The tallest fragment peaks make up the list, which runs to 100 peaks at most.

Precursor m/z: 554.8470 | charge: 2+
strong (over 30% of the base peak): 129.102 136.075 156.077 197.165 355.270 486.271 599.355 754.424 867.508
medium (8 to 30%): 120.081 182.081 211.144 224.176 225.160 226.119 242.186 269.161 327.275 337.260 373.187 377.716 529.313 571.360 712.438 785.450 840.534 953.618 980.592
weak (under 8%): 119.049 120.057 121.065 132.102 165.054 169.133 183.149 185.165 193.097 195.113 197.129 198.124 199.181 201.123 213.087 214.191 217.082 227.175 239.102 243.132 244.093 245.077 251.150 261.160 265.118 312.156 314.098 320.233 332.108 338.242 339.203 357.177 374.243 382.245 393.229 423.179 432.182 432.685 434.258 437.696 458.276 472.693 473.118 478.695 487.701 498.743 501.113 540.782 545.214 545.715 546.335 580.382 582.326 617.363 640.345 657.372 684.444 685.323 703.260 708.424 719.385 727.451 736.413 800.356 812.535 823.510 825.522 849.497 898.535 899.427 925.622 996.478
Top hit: KLLPQFLLH 0.99
Modifications: none; Calculated monoisotopic mass: 1107.6805 Da; Explained intensity: 62%; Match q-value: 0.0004; Protein match: Carnosine N-methyltransferase (CARNMT1, Q8N4J0); Species: Homo sapiens; Neutral mass: 1107.679 Da
Fragment ions: y6 at 754.42, y1 at 156.08, internal PQFLL at 599.36, y7 at 867.51, internal LPQF at 486.27, b3 at 355.27, b3-18 at 337.26, b8 at 953.62, internal PQF at 373.19, y2 at 269.16, imm. F at 120.08, y8 at 980.59, internal PQ at 226.12, y6(2+) at 377.72, b7 at 840.53, b2 at 242.19, y4 at 529.31, a3 at 327.28, b2-18 at 224.18, b2-17 at 225.16, internal LP at 211.14, b3-17 at 338.24, b6 at 727.45, y3 at 382.25, internal LP-28 at 183.15, y7(2+) at 434.26, y5 at 657.37, p-17(2+) at 546.34, a8 at 925.62, a2 at 214.19, b5 at 580.38, y5-17 at 640.35, internal LL-28 at 199.18, y2-18 at 251.15, a7 at 812.54, internal FL at 261.16, internal LL at 227.18, b7-17 at 823.51, internal LPQ at 339.20, internal FLL at 374.24, internal PQ-28 at 198.12

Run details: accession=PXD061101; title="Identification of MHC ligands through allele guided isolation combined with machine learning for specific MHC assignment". The sample was obtained from Homo sapiens. Recorded for this sample: strain: LP-1; material: cell line MHC class I immunopeptides; extract: sequential acetonitrile elution (mix). No enzymatic digestion preceded the measurement of these peptides. Setup: Q Exactive, HCD.